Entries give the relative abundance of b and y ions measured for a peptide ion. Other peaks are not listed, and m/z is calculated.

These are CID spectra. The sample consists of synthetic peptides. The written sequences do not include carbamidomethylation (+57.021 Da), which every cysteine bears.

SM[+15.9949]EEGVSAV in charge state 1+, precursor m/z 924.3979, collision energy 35
837.366 | 32 <y8>
807.319 | 10000 <b8>
736.282 | 3359 <b7>
690.330 | 3389 <y7>
649.250 | 6367 <b6>
561.288 | 620 <y6>
550.181 | 510 <b5>
493.160 | 797 <b4>
432.245 | 199 <y5>
375.224 | 102 <y4>
364.117 | 483 <b3>
276.155 | 24 <y3>

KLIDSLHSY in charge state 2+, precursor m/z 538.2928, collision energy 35
947.483 | 7759 <y8>
894.504 | 1582 <b8>
834.399 | 8979 <y7>
807.472 | 7905 <b7>
721.315 | 4788 <y6>
670.413 | 4248 <b6>
606.288 | 4810 <y5>
557.329 | 444 <b5>
519.256 | 679 <y4>
474.245 | 148 <y8^2>
470.297 | 5117 <b4>
447.756 | 10000 <b8^2>
417.703 | 58 <y7^2>
406.172 | 2874 <y3>
404.240 | 8008 <b7^2>
355.270 | 1544 <b3>
279.168 | 34 <b5^2>
269.113 | 4604 <y2>
260.132 | 32 <y4^2>
242.186 | 1294 <b2>
182.081 | 2079 <y1>

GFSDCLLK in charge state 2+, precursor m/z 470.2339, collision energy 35
882.439 | 2 <y7>
793.355 | 2136 <b7>
735.371 | 10000 <y6>
680.271 | 504 <b6>
648.339 | 1406 <y5>
567.187 | 92 <b5>
533.312 | 483 <y4>
441.723 | 148 <y7^2>
407.156 | 190 <b4>
373.281 | 139 <y3>
368.189 | 547 <y6^2>
324.673 | 7 <y5^2>
292.129 | 699 <b3>
267.159 | 3 <y4^2>
260.197 | 591 <y2>
205.097 | 3157 <b2>
147.113 | 622 <y1>

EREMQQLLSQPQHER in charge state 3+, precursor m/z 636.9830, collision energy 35
1468.721 | 79 <b12>
1243.610 | 984 <b10>
1235.649 | 23 <y10>
1115.551 | 544 <b9>
1107.591 | 326 <y9>
1028.519 | 1245 <b8>
994.506 | 1271 <y8>
915.435 | 3459 <b7>
890.450 | 362 <y14^2>
881.422 | 4998 <y7>
867.915 | 1809 <b14^2>
812.399 | 589 <y13^2>
803.394 | 1580 <b13^2>
802.351 | 2421 <b6>
794.390 | 1586 <y6>
747.878 | 280 <y12^2>
734.864 | 318 <b12^2>
682.357 | 266 <y11^2>
674.293 | 1091 <b5>
670.835 | 437 <b11^2>
666.332 | 10000 <y5>
622.309 | 1805 <b10^2>
618.328 | 4082 <y10^2>
569.279 | 612 <y4>
558.279 | 1267 <b9^2>
554.299 | 872 <y9^2>
546.234 | 609 <b4>
514.763 | 1368 <b8^2>
497.757 | 1238 <y8^2>
458.221 | 2357 <b7^2>
441.220 | 1968 <y3>
441.215 | 1968 <y7^2>
415.194 | 643 <b3>
401.679 | 1006 <b6^2>
397.699 | 257 <y6^2>
333.670 | 1083 <y5^2>
304.162 | 521 <y2>
286.151 | 388 <b2>
221.114 | 114 <y3^2>
208.100 | 28 <b3^2>

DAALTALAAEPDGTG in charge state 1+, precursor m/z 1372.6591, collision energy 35
1297.627 | 3015 <b14>
1257.632 | 40 <y14>
1196.579 | 388 <b13>
1186.595 | 75 <y13>
1139.558 | 82 <b12>
1115.558 | 145 <y12>
1024.531 | 66 <b11>
1002.474 | 232 <y11>
927.478 | 10000 <b10>
901.426 | 216 <y10>
830.389 | 487 <y9>
798.436 | 3208 <b9>
727.398 | 2230 <b8>
717.305 | 566 <y8>
656.361 | 760 <b7>
646.268 | 180 <y7>
575.231 | 244 <y6>
543.277 | 269 <b6>
472.240 | 67 <b5>
446.188 | 307 <y5>

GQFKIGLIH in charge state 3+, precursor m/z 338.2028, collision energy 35
744.440 | 3 <b7>
680.445 | 1 <y6>
631.356 | 11 <b6>
574.335 | 61 <b5>
552.350 | 248 <y5>
478.290 | 8 <y8^2>
461.251 | 207 <b4>
439.266 | 787 <y4>
429.266 | 14 <b8^2>
414.261 | 10000 <y7^2>
382.245 | 147 <y3>
372.724 | 16 <b7^2>
340.726 | 24 <y6^2>
316.182 | 126 <b6^2>
287.671 | 135 <b5^2>
276.679 | 399 <y5^2>
269.161 | 169 <y2>
231.129 | 106 <b4^2>
220.137 | 161 <y4^2>
191.626 | 39 <y3^2>
186.087 | 1201 <b2>
156.077 | 155 <y1>

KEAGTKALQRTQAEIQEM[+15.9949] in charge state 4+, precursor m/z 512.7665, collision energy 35
1184.675 | 3 <b11>
1083.627 | 8 <b10>
965.424 | 10 <y8>
960.478 | 12 <y17^2>
927.526 | 143 <b9>
877.481 | 3013 <b16^2>
864.377 | 88 <y7>
860.438 | 1598 <y15^2>
813.452 | 10000 <b15^2>
799.467 | 585 <b8>
781.404 | 64 <y13^2>
756.910 | 5005 <b14^2>
736.318 | 123 <y6>
717.356 | 194 <y12^2>
692.389 | 1078 <b13^2>
686.383 | 2327 <b7>
665.281 | 512 <y5>
656.870 | 512 <b12^2>
640.655 | 591 <y17^3>
625.296 | 238 <y10^2>
615.346 | 1567 <b6>
592.841 | 545 <b11^2>
561.266 | 334 <y9^2>
542.637 | 6792 <b15^3>
542.317 | 6792 <b10^2>
521.272 | 138 <y13^3>
487.251 | 388 <b5>
464.267 | 605 <b9^2>
461.928 | 916 <b13^3>
438.249 | 603 <b12^3>
423.154 | 1035 <y3>
400.237 | 1138 <b8^2>
395.563 | 227 <b11^3>
386.203 | 209 <b4>
343.695 | 249 <b7^2>
329.182 | 2837 <b3>
308.177 | 161 <b6^2>
295.096 | 5874 <y2>
267.161 | 59 <b8^3>
258.145 | 1376 <b2>
244.129 | 107 <b5^2>
229.466 | 44 <b7^3>
166.053 | 5889 <y1>
165.095 | 47 <b3^2>

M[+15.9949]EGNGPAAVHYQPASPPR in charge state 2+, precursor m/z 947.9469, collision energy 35
1747.851 | 39 <y17>
1720.775 | 25 <b17>
1623.722 | 66 <b16>
1618.808 | 76 <y16>
1561.787 | 83 <y15>
1526.669 | 1696 <b15>
1447.744 | 939 <y14>
1439.637 | 567 <b14>
1390.723 | 1283 <y13>
1368.600 | 47 <b13>
1293.670 | 182 <y12>
1271.547 | 4939 <b12>
1222.633 | 2037 <y11>
1151.596 | 3865 <y10>
1143.489 | 2083 <b11>
1052.527 | 10000 <y9>
980.425 | 1478 <b10>
874.429 | 368 <y17^2>
843.367 | 696 <b9>
812.365 | 118 <b16^2>
809.908 | 5020 <y16^2>
781.397 | 445 <y15^2>
752.405 | 4146 <y7>
744.298 | 579 <b8>
724.376 | 1581 <y14^2>
720.322 | 61 <b14^2>
695.865 | 919 <y13^2>
673.261 | 175 <b7>
647.339 | 39 <y12^2>
636.277 | 46 <b12^2>
624.346 | 9985 <y6>
602.224 | 103 <b6>
576.301 | 99 <y10^2>
572.248 | 14 <b11^2>
527.294 | 330 <y5>
526.767 | 113 <y9^2>
505.171 | 264 <b5>
490.716 | 39 <b10^2>
456.257 | 791 <y4>
448.150 | 247 <b4>
369.224 | 2297 <y3>
334.107 | 165 <b3>
277.085 | 40 <b2>
272.172 | 50 <y2>

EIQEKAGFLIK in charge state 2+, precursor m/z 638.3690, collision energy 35
1146.688 | 53 <y10>
1129.625 | 2360 <b10>
1033.604 | 3306 <y9>
1016.541 | 3450 <b9>
905.545 | 5991 <y8>
903.457 | 701 <b8>
776.503 | 6553 <y7>
756.389 | 701 <b7>
699.367 | 1080 <b6>
648.408 | 6738 <y6>
577.371 | 4561 <y5>
573.848 | 3640 <y10^2>
565.316 | 208 <b10^2>
520.349 | 889 <y4>
517.306 | 27 <y9^2>
508.774 | 10000 <b9^2>
500.235 | 1284 <b4>
453.276 | 184 <y8^2>
378.698 | 29 <b7^2>
373.281 | 1066 <y3>
371.193 | 854 <b3>
350.187 | 34 <b6^2>
324.708 | 15 <y6^2>
314.669 | 16 <b5^2>
260.197 | 1637 <y2>
243.134 | 369 <b2>

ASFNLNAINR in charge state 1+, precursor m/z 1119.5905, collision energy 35
1048.553 | 1399 <y9>
961.521 | 5601 <y8>
945.479 | 662 <b9>
831.436 | 4451 <b8>
814.453 | 8525 <y7>
718.352 | 8784 <b7>
700.410 | 10000 <y6>
647.315 | 3904 <b6>
587.326 | 4609 <y5>
533.272 | 5952 <b5>
473.283 | 5020 <y4>
420.188 | 1118 <b4>
402.246 | 2974 <y3>

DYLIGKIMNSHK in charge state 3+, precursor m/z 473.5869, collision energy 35
1135.582 | 3 <b10>
1048.550 | 1 <b9>
934.507 | 14 <b8>
914.488 | 43 <y8>
857.466 | 12 <y7>
803.466 | 140 <b7>
729.371 | 196 <y6>
690.382 | 79 <b6>
652.363 | 162 <y11^2>
636.824 | 155 <b11^2>
616.287 | 261 <y5>
570.832 | 10000 <y10^2>
562.287 | 955 <b5>
524.778 | 36 <b9^2>
514.289 | 6543 <y9^2>
505.266 | 1178 <b4>
485.247 | 300 <y4>
467.757 | 27 <b8^2>
457.747 | 191 <y8^2>
429.237 | 284 <y7^2>
402.237 | 54 <b7^2>
392.182 | 1892 <b3>
371.204 | 93 <y3>
365.189 | 117 <y6^2>
308.647 | 63 <y5^2>
284.172 | 55 <y2>
279.098 | 2971 <b2>
243.127 | 44 <y4^2>
186.106 | 74 <y3^2>
147.113 | 55 <y1>
142.589 | 4 <y2^2>

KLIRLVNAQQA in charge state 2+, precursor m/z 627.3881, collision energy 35
1164.721 | 9 <b10>
1125.674 | 1284 <y10>
1036.663 | 6030 <b9>
1012.590 | 1168 <y9>
908.604 | 3179 <b8>
899.506 | 597 <y8>
837.567 | 2837 <b7>
743.405 | 241 <y7>
723.524 | 5103 <b6>
630.321 | 4 <y6>
624.456 | 6 <b5>
582.864 | 10000 <b10^2>
563.341 | 178 <y10^2>
531.252 | 1066 <y5>
518.835 | 3171 <b9^2>
511.371 | 922 <b4>
454.806 | 634 <b8^2>
450.257 | 27 <y8^2>
419.287 | 69 <b7^2>
417.209 | 493 <y4>
362.266 | 30 <b6^2>
355.270 | 158 <b3>
346.172 | 485 <y3>
242.186 | 232 <b2>
218.114 | 986 <y2>

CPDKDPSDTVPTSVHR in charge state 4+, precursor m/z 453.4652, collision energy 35
1115.467 | 489 <b10>
1098.554 | 85 <y10>
1016.399 | 242 <b9>
1011.522 | 31 <y9>
915.351 | 176 <b8>
800.324 | 237 <b7>
795.447 | 100 <y7>
777.381 | 135 <y14^2>
750.338 | 154 <b14^2>
713.292 | 167 <b6>
700.804 | 556 <b13^2>
696.379 | 3669 <y6>
657.288 | 337 <b12^2>
655.820 | 101 <y12^2>
616.240 | 1635 <b5>
606.764 | 906 <b11^2>
599.326 | 2964 <y5>
598.307 | 1759 <y11^2>
558.237 | 6577 <b10^2>
550.941 | 1361 <y15^3>
549.781 | 6050 <y10^2>
546.247 | 764 <b15^3>
518.590 | 714 <y14^3>
508.703 | 1381 <b9^2>
506.265 | 2026 <y9^2>
501.213 | 971 <b4>
498.278 | 4817 <y4>
480.248 | 648 <y13^3>
458.179 | 548 <b8^2>
448.751 | 148 <y8^2>
437.549 | 1042 <y12^3>
411.246 | 2251 <y3>
400.666 | 2040 <b7^2>
399.207 | 2661 <y11^3>
398.227 | 829 <y7^2>
373.118 | 256 <b3>
357.150 | 853 <b6^2>
348.693 | 10000 <y6^2>
312.178 | 2842 <y2>
308.623 | 1115 <b5^2>
300.167 | 577 <y5^2>
299.503 | 556 <y8^3>
265.821 | 150 <y7^3>
258.091 | 400 <b2>
251.110 | 189 <b4^2>
249.643 | 1242 <y4^2>
232.798 | 129 <y6^3>
206.127 | 523 <y3^2>
200.447 | 286 <y5^3>
175.119 | 977 <y1>
166.764 | 138 <y4^3>
156.593 | 380 <y2^2>
137.754 | 8 <y3^3>

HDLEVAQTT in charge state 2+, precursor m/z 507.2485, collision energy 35
894.432 | 1520 <b8>
876.431 | 94 <y8>
793.384 | 5708 <b7>
761.404 | 11 <y7>
665.325 | 1622 <b6>
648.320 | 46 <y6>
594.288 | 2698 <b5>
519.277 | 508 <y5>
495.220 | 653 <b4>
447.719 | 10000 <b8^2>
420.209 | 1345 <y4>
397.196 | 247 <b7^2>
366.177 | 63 <b3>
349.172 | 886 <y3>
333.166 | 171 <b6^2>
253.093 | 15 <b2>
248.114 | 13 <b4^2>
221.113 | 1904 <y2>